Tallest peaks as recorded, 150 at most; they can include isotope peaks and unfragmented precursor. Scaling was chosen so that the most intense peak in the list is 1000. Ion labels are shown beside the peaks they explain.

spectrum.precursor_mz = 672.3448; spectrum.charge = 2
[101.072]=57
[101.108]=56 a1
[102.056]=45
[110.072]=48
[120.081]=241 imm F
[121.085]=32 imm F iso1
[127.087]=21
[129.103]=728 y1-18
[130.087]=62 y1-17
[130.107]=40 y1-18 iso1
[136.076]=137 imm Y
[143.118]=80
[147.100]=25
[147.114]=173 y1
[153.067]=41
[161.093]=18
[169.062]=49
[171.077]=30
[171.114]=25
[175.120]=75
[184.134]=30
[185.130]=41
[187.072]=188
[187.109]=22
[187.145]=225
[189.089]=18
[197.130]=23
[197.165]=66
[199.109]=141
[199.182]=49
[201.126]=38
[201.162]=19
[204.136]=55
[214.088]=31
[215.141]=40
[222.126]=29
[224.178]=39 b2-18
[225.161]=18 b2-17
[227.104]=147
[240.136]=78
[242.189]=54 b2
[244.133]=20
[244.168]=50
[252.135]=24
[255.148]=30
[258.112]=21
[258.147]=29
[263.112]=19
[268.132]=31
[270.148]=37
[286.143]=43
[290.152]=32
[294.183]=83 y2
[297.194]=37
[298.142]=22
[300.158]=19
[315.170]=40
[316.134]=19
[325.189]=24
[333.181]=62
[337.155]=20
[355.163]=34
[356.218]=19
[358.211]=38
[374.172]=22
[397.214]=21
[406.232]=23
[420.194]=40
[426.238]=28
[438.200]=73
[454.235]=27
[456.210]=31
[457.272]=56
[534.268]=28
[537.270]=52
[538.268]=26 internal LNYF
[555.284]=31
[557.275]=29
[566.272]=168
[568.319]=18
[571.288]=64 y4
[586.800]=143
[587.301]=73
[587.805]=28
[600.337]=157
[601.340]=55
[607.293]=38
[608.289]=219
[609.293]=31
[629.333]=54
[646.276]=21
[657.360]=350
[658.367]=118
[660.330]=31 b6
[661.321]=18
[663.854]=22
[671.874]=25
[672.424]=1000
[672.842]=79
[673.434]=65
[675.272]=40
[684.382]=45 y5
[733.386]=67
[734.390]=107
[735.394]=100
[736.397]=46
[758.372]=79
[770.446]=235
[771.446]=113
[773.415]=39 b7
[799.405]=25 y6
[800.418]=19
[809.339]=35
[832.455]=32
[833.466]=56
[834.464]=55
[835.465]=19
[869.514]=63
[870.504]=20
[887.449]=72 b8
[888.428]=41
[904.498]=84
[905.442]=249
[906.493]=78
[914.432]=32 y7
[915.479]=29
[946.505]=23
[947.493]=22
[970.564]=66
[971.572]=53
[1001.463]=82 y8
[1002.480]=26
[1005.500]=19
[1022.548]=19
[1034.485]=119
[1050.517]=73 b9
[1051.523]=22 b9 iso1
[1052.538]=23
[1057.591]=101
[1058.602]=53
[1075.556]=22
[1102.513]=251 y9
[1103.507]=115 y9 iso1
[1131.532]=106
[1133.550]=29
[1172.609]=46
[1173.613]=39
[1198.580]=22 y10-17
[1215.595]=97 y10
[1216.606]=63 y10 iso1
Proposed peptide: KLTSDDLNYFK (prob. 90%)
Formula: C61H94N14O20; Calculated monoisotopic mass: 1342.6769 Da; Precursor mass error: -1.4 ppm; Explained intensity: 26%; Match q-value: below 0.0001; Organism: Saccharomyces cerevisiae; Measured neutral mass: 1342.675 Da; Residues the ladder does not order: none
Probable second peptide in the scan: EGVSTVIGPGIEGK/2 at m/z 671.87, with b2 187.072, y2 204.136, b3 286.143, y3 333.181, y6 600.337, y7 657.360, y8 770.446, y9 869.514, y10 970.564, y11 1057.591

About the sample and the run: Source organism: Saccharomyces cerevisiae. Protein digestion was performed with trypsin. Which fragmentation method? HCD.